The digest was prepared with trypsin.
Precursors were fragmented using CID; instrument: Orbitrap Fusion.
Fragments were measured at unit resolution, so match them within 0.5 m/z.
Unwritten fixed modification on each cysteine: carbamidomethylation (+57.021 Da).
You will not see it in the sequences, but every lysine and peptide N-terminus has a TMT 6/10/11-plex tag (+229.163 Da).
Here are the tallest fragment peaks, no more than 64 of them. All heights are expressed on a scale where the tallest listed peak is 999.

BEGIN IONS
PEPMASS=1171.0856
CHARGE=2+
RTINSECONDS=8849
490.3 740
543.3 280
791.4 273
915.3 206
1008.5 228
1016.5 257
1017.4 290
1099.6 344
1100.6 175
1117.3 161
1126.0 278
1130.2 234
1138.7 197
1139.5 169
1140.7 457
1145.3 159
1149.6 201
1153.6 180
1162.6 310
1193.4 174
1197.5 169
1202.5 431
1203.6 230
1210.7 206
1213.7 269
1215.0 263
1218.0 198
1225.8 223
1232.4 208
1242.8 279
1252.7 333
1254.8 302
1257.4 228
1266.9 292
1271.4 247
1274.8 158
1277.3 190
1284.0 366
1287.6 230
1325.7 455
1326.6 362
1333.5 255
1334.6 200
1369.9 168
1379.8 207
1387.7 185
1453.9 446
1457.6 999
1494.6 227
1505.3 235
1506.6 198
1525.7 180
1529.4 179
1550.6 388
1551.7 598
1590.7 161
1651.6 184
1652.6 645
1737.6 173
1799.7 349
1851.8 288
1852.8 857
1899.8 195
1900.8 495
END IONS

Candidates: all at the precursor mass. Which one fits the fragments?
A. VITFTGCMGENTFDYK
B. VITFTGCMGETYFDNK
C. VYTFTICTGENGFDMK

VITFTGCMGETYFDNK, candidate B. A count of matched b and y ions gives 12 for A, 15 for B and 1 for C.

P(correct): 0.99
Peaks accounted for:
490.3 → y2
915.3 → y5
1016.5 → y6
1202.5 → y8
1333.5 → y9
1550.6 → y11
1651.6 → y12
1899.8 → y14
543.3 → b3
791.4 → b5
1008.5 → b7
1139.5 → b8
1325.7 → b10
1851.8 → b14
1203.6 → y8+i
1326.6 → b10+i
1334.6 → y9+i